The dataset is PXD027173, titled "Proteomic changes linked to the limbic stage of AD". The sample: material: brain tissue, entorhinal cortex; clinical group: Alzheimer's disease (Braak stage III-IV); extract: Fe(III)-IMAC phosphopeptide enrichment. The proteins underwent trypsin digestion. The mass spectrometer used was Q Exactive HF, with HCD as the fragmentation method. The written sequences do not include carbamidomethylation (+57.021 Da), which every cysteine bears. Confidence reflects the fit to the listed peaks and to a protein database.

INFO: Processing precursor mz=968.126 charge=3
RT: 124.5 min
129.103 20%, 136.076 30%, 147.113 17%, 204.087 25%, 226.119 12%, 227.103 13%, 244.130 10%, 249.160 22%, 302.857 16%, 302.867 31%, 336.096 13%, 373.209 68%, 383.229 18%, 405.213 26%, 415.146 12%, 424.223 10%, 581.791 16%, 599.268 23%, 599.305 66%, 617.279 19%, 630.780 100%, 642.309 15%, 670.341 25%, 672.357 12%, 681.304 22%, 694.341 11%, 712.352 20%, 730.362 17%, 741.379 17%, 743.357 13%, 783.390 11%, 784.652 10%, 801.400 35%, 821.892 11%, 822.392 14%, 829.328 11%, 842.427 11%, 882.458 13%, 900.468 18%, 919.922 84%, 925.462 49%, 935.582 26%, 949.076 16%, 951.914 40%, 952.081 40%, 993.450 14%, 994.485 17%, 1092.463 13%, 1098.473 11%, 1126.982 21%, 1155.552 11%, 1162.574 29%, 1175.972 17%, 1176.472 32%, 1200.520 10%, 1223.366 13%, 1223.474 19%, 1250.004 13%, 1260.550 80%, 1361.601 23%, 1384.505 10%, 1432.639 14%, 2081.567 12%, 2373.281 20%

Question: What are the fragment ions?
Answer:
y1: 147.113
y3: 373.209
y5: 599.305
y6: 670.341
y7: 741.379
y9: 925.462
y10: 1092.463
y12: 1260.550
y12 2+: 630.780
y13: 1361.601
y13 2+: 681.304
y14: 1432.639
y16 2+: 821.892
b6: 617.279
b7: 730.362
b8: 801.400
b9: 900.468
y1-H2O: 129.103
y10-H3PO4: 994.485
y12-H3PO4: 1162.574
y12-H3PO4 2+: 581.791
y20-NH3 2+: 993.450
b4-H2O: 415.146
b6-H2O: 599.268
b7-H2O: 712.352
b8-H2O: 783.390
b9-H2O: 882.458
b12-H2O: 1155.552
int VGS-H2O: 226.119
int PE: 227.103
int VGS: 244.130
int PAS[Phospho]: 336.096
int PLAT: 383.229
y16 2+ isotope: 822.392

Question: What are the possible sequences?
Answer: {"EDSTLALAVGSESPLATPAS[Phospho]PSAAPEPEK": 0.99}